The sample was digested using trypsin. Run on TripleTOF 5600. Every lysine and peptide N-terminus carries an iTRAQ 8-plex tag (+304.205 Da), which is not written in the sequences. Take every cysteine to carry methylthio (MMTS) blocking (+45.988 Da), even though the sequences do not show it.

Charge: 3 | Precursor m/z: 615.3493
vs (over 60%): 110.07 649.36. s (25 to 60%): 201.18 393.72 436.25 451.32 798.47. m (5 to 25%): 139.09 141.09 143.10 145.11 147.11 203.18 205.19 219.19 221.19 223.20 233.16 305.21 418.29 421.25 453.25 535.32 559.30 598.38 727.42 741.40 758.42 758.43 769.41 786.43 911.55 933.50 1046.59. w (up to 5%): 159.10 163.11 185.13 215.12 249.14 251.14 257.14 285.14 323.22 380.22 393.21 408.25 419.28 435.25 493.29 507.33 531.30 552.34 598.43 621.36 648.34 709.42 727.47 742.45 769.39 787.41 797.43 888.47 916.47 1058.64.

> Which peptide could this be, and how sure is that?
MVNHFIAEFK (99%)

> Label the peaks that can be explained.
649.36 b3, 110.07 imm(H), 393.72 b4++, 451.32 y1, 436.25 b1, 798.47 y4, 786.43 b4, 535.32 b2, 933.50 b5, 305.21 cleaved tag, 911.55 y5, 758.43 a4, 598.38 y2, 727.42 y3, 1046.59 b6, 769.39 b4-NH3, 507.33 a2, 408.25 a1, 1058.64 y6, 916.47 b5-NH3, 185.13 internal-IA, 709.42 y3-H2O

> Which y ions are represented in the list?
y1, y2, y3, y4, y5 and y6.

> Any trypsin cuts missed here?
None.

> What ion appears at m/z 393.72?
It is b4++ at m/z 393.72: the first 4 residues (MVNH), charge 2+.

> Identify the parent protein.
Heat shock cognate 71 kDa protein (HSPA8, P11142), residues 237 to 246.